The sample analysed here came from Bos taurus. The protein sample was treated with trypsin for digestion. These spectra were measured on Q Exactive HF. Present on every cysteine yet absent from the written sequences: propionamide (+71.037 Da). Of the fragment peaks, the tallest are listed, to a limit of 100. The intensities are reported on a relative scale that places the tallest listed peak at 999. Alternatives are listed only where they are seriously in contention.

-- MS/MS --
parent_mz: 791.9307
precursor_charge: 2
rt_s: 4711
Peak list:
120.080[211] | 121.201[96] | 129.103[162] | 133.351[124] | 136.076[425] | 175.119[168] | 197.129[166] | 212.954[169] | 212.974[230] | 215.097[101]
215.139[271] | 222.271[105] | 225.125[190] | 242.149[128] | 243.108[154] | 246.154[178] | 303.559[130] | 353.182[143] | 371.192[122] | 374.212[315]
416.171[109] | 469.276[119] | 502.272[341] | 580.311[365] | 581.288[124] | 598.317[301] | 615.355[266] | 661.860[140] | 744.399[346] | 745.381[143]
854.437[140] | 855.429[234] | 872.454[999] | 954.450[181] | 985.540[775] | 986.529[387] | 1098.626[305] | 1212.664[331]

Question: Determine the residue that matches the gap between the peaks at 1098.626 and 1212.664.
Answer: A difference of 114.038 is observed; it matches asparagine (N), residue mass 114.043.

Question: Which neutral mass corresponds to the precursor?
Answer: 1581.847 Da, calculated as (m/z − 1.00728) × 2.

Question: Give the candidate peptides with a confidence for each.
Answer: ELQNLIQELQQAR
ID confidence: 99%

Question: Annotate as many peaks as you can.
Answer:
y1 +R 175.119
y2 +A 246.154
y3 +Q 374.212
y4 +Q 502.272
y5 +L 615.355
y6 +E 744.399
y7 +Q 872.454
y8 +I 985.540
y9 +L 1098.626
y10 +N 1212.664
b3 +ELQ 371.192
b5 +NL 598.317
y7-H2O 854.437
y7-NH3 855.429
y11-H2O^2 661.860
b2-H2O 225.125
b3-H2O 353.182
b5-H2O 580.311
b5-NH3 581.288
a2 215.139
int. LQ 242.149
int. QN 243.108
int. LQNL 469.276

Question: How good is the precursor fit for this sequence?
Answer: m/z (calc) = 791.9310; error = -0.4 ppm.

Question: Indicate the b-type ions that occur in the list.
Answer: b3 and b5.

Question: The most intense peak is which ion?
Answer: That's y7 at m/z 872.454, in other words the last 7 residues (QELQQAR), charge 1+.